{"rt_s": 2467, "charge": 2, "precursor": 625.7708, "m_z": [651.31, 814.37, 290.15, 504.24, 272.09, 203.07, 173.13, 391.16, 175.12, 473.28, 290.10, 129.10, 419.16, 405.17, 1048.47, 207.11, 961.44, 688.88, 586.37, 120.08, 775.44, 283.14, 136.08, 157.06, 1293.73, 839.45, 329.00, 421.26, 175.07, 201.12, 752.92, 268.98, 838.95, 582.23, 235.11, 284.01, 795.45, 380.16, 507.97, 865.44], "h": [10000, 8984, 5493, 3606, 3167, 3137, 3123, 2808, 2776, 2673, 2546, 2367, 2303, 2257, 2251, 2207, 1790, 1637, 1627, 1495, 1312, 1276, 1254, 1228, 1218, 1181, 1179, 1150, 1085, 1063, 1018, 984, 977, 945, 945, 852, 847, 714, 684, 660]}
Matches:
1. SDSFYFVDDR (confidence 0.99)
Mods: none
Formula: C56H75N13O20
Calculated mass: 1249.5251 Da
Neutral mass: 1249.527 Da
Peak assignments: y1 = 175.12, y2 = 290.15, y3 = 405.17, y4 = 504.24, y5 = 651.31, y6 = 814.37, y7 = 961.44, y8 = 1048.47, b2 = 203.07, b3 = 290.10, b3-H2O = 272.09, b4-H2O = 419.16, b5-H2O = 582.23, a2 = 175.07, int. SF-CO = 207.11, int. SF = 235.11, imm(F) = 120.08, imm(Y) = 136.08

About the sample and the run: The sample derives from Homo sapiens. Which fragmentation method? HCD.